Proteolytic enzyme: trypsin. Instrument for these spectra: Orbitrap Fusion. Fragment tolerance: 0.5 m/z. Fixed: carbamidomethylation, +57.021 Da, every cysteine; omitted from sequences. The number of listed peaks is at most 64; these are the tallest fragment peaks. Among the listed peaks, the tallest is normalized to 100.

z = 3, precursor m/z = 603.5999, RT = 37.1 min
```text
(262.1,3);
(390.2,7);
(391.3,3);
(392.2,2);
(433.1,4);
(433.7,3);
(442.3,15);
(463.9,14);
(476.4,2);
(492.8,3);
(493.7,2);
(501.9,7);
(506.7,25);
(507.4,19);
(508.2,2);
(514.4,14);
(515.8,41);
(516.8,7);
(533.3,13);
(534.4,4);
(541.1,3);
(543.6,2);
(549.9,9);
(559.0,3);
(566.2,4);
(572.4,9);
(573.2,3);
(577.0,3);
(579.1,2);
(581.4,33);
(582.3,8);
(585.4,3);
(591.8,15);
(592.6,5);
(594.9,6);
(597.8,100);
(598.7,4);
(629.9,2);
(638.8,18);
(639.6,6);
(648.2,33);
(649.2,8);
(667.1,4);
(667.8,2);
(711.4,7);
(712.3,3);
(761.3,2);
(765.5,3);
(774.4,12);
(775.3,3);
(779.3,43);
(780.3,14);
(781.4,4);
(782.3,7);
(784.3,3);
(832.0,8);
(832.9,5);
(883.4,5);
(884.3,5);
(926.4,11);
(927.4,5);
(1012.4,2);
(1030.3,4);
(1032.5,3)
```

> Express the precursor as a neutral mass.
1807.778 Da; that is (m/z − 1.00728) times 3.

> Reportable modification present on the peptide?
Negative.

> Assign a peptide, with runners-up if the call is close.
DMHDLVATFMDGDVDK
Posterior probability: 0.99

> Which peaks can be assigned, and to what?
262.1 y2, 442.3 b8 2+, 463.9 y8 2+, 506.7 b9-H2O 2+, 514.4 y9 2+, 515.8 b9 2+, 533.3 y5, 534.4 y5 iso1, 549.9 y10 2+, 572.4 b10-H2O 2+, 581.4 b10 2+, 597.8 parent-H2O 3+, 638.8 b11 2+, 648.2 y6, 649.2 y6 iso1, 761.3 y7-H2O, 774.4 b14 2+, 779.3 y7, 780.3 y7 iso1, 782.3 b7, 832.0 b15 2+, 883.4 b8, 926.4 y8, 927.4 y8 iso1, 1012.4 b9-H2O, 1030.3 b9

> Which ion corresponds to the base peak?
Ion parent-H2O 3+ is the peak at m/z 597.8: the whole peptide after loss of water.

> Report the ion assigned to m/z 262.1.
Ion: y2. m/z: 262.1. Corresponds to the last 2 residues (DK), charge 1+.

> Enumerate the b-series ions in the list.
b7, b8, b9, b10, b11, b14 and b15.